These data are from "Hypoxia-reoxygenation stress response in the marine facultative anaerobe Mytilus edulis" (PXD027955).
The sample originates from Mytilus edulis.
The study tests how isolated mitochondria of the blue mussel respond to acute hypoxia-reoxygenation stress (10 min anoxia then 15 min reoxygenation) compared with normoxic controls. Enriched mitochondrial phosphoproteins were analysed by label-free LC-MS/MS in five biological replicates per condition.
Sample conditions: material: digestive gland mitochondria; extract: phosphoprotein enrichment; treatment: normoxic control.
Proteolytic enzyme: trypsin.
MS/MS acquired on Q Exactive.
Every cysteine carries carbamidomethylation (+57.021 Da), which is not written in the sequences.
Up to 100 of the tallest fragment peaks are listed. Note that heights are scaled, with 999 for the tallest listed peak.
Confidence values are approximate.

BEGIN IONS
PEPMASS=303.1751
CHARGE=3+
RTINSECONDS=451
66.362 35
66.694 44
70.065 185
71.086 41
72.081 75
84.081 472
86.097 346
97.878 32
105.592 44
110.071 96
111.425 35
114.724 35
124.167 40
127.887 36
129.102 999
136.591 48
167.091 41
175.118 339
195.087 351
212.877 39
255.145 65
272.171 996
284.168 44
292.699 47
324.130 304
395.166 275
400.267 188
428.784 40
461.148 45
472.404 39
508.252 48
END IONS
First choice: GHEALKPR (99%)
PTMs: none
Elemental formula: C39H66N14O11
Monoisotopic mass: 906.5035 Da
Precursor mass error: -0.1 ppm
Cleavages seen: 7 of 7
Peak labels:
Imm-P	70.065
Imm-K-NH3	84.081
Imm-L/I	86.097
Imm-H	110.071
y2(2+)	136.591
a2	167.091
y1	175.118
b2	195.087
y2-NH3	255.145
y2	272.171
y7(3+)	284.168
y5(2+)	292.699
b3	324.130
b4	395.166
y3	400.267
b5	508.252